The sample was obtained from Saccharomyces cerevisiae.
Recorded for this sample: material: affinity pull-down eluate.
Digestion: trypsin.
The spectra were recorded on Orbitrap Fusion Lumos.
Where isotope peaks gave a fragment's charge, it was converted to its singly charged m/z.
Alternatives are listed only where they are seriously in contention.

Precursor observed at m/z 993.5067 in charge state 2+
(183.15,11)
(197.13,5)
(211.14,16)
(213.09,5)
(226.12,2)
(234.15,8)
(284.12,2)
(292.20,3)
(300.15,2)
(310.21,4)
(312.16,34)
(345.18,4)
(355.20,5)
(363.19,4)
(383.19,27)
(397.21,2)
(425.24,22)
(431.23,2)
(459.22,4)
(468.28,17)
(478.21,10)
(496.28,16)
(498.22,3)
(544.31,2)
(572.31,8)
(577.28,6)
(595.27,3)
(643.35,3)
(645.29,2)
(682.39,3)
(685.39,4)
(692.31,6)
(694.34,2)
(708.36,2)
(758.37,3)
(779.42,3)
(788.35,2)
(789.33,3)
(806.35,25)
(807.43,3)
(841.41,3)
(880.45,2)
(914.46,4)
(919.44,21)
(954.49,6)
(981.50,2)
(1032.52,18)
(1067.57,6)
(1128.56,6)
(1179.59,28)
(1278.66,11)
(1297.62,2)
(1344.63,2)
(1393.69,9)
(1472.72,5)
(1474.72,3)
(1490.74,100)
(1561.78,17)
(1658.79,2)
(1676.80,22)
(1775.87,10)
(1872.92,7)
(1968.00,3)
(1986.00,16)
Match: LPVDAPDVFLINDVDESK - very high
Modifications: none; Calculated monoisotopic mass: 1984.9993 Da; Share of listed intensity explained: 90%; Cleavages seen: 16 of 17; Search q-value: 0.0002; Source protein: Protein SLA2 (SLA2, P33338); Residues: 257-274; Organism: Saccharomyces cerevisiae; Precursor neutral mass: 1984.999 Da; Residues whose order the peaks leave open: S17-K18
Interpreted peaks:
183.15 a2
197.13 internal-PV
211.14 b2
213.09 internal-PD
234.15 y2
284.12 internal-DAP
292.20 b3-H2O
310.21 b3
312.16 internal-PVD
345.18 y3-H2O
363.19 y3
383.19 internal-PVDA
425.24 b4
459.22 internal-PDVF
468.28 a5
478.21 y4
496.28 b5
572.31 internal-PDVFL
577.28 y5
595.27 internal-PVDAPD
685.39 internal-PDVFLI
692.31 y6
708.36 b7
788.35 y7-H2O
789.33 y7-NH3
806.35 y7
807.43 b8
919.44 y8
954.49 b9
1032.52 y9
1067.57 b10
1179.59 y10
1278.66 y11
1393.69 y12
1472.72 y13-H2O
1490.74 y13
1561.78 y14
1658.79 y15-H2O
1676.80 y15
1775.87 y16
1872.92 y17
1986.00 precursor